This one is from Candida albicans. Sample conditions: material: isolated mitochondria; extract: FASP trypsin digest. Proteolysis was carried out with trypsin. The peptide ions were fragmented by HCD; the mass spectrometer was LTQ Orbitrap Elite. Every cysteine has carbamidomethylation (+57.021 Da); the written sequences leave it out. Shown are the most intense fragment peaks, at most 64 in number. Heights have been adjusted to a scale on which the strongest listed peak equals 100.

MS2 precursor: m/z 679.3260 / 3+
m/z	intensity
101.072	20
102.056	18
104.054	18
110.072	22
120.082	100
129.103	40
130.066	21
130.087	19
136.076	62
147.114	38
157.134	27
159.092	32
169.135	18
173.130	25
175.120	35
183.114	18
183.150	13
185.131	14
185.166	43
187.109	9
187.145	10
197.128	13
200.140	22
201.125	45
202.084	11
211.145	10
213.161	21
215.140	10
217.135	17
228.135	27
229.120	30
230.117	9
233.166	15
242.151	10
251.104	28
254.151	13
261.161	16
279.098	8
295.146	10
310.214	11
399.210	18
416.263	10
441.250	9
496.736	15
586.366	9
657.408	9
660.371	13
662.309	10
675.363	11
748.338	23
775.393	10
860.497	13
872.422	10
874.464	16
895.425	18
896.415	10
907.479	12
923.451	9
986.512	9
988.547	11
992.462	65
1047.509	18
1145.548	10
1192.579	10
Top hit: LDINSDWSLPFSFDSHR (good, 90%)
Modified residues: none
Elemental formula: C92H130N24O29
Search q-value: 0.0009
Protein: Glucosidase II subunit alpha (ROT2, Q5A4X3)
Observed mass: 2034.956 Da
Residues the ladder does not order: L1-D2, I3-W7, S8-L9, P10-F11, S12-D14, S15-H16
Explained peaks: imm H = 110.07, imm F = 120.08, imm W = 159.09, y1 = 175.12, a2 = 201.13, b2 = 229.12, y3 = 399.21, y8^2 = 496.74, y6 = 748.34, y15-H2O^2 = 895.43, y8 = 992.46, y10 = 1192.58